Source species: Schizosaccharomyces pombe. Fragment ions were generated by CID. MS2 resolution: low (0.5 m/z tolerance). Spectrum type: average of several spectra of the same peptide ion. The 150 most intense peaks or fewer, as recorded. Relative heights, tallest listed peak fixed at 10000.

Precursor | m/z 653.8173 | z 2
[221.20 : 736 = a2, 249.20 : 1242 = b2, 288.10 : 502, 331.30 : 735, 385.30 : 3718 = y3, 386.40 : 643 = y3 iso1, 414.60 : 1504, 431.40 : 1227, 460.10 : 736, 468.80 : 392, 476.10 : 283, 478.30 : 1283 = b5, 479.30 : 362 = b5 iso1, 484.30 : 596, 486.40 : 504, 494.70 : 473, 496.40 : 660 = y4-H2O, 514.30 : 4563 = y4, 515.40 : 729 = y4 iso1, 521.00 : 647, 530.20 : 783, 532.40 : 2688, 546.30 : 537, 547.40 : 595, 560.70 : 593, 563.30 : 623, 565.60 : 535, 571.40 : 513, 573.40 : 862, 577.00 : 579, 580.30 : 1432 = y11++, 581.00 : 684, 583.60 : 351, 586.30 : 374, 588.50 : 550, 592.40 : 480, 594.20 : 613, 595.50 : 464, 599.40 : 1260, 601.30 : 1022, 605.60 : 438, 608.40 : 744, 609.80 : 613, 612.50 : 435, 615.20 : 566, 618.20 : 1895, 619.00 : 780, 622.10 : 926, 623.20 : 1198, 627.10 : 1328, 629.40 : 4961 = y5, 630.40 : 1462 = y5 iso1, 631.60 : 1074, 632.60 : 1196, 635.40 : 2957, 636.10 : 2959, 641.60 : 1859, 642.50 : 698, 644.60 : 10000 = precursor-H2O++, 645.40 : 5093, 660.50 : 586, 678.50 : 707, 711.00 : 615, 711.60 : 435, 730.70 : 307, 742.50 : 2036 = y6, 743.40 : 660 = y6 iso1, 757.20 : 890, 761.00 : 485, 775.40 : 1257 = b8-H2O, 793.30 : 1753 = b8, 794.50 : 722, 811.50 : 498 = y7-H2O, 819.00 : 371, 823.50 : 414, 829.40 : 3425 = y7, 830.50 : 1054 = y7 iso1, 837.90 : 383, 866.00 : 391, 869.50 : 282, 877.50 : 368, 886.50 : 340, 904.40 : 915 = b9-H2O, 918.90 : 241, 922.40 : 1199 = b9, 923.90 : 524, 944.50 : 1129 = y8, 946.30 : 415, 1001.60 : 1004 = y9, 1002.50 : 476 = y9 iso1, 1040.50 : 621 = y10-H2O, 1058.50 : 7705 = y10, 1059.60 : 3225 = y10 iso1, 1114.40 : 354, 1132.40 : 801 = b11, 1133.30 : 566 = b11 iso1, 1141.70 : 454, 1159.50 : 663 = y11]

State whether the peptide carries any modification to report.
Modifications to report: none.

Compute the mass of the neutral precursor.
First m/z − 1.00728, then × 2: 1305.620 Da.

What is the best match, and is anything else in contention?
FTGGDSLDEPIR (99%)

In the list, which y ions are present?
y3, y4, y5, y6, y7, y8, y9, y10 and y11.

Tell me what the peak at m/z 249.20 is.
What appears at m/z 249.20 is b2, namely the first 2 residues (FT), charge 1+.